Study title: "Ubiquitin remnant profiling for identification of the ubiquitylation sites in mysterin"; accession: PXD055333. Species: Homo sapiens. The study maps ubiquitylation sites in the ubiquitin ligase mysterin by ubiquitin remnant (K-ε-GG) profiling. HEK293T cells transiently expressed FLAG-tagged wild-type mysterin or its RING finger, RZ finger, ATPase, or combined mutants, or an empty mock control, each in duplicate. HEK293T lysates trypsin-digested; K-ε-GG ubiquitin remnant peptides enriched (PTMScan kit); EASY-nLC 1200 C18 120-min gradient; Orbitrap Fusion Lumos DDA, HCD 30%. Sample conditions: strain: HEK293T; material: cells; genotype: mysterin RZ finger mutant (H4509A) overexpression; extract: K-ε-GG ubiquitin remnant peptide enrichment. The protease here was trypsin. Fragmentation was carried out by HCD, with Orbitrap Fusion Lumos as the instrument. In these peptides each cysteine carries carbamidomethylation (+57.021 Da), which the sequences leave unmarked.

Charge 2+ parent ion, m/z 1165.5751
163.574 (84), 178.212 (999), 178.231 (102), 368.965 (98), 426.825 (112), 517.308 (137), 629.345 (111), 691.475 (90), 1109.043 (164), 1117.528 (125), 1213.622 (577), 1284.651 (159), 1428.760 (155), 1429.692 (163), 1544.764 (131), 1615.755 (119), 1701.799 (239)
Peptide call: MLAAK[GG]SADGSAPAGEGEGVTLQR
Reliability: 0.60
Peak annotations: 517.31 y4; 629.35 b5; 1117.53 b11; 1213.62 y12; 1284.65 y13; 1701.80 y18